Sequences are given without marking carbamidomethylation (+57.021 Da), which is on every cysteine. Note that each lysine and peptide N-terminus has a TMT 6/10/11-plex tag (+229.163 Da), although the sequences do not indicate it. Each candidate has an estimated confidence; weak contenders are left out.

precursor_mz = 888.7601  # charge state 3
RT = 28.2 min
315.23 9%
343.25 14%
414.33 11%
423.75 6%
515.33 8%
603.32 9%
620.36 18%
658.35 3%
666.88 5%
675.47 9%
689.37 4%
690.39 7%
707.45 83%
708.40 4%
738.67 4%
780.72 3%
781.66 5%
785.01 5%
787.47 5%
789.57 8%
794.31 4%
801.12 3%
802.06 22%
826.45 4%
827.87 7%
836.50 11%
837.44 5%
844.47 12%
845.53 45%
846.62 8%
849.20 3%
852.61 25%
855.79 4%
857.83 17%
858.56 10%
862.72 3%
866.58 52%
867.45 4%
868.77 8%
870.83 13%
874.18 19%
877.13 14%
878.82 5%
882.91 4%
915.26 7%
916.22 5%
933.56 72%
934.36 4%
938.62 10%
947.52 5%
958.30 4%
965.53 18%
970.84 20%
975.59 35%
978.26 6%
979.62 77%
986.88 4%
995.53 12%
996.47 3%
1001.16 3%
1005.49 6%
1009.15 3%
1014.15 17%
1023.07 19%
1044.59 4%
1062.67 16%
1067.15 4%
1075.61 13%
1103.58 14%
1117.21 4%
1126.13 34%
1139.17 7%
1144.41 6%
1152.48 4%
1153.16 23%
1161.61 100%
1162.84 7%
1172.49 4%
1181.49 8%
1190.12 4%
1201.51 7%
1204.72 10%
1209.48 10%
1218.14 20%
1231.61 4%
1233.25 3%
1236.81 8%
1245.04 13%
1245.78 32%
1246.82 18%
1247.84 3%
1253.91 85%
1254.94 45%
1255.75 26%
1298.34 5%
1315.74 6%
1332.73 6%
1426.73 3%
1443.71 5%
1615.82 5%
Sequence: IATCNGEQTQNREPESPYGQR
ID confidence: 99%
Not ruled out: -
Mods: only the fixed ones; Mass error: +0.9 ppm; Share of listed intensity explained: 58%; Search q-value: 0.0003; Protein: Terminal nucleotidyltransferase 4A (TENT4A, Q5XG87); Order taken from the database: G6-E7, Q10-R12, P17-Y18
Fragment ions:
620.36,y5
707.45,y6
836.50,y7
933.56,y8
1062.67,y9
781.66,y13++
845.53,y14++
938.62,y16++
995.53,y17++
1126.13,y19++
1161.61,y20++
414.33,b2
515.33,b3
675.47,b4
789.57,b5
975.59,b7
1103.58,b8
1204.72,b9
802.06,b12++
866.58,b13++
915.26,b14++
979.62,b15++
1023.07,b16++
1153.16,b18++
1181.49,b19++
1245.78,b20++
689.37,y6-H2O
690.39,y6-NH3
1044.59,y9-H2O
1443.71,y12-NH3
1014.15,b16-H2O++
1236.81,b20-H2O++
343.25,b1 or y3-NH3
1075.61,y18++ or a8
708.40,y6 iso1
837.44,y7 iso1
934.36,y8 iso1

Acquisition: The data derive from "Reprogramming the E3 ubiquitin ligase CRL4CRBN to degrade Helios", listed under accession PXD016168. The material is from Homo sapiens. Urea lysis, reduction/alkylation, methanol/chloroform precipitation, LysC/trypsin digestion, TMT 11-plex labelling, high-pH reversed-phase fractionation into 24 pooled fractions; nanoLC 190 min gradient on Orbitrap Fusion Lumos. Sample conditions: run type: fraction series; strain: Jurkat; material: cells; health: T-cell acute lymphoblastic leukemia cell line; time: 4 hours; tmt channels: vehicle (DMSO) x3, ALV1 1 µM, ALV2 1 µM; fraction: 13. The enzyme used for digestion was trypsin. The spectra come from Orbitrap Fusion Lumos, and fragmentation was by CID. Expect fragment mass errors of up to 0.5 m/z.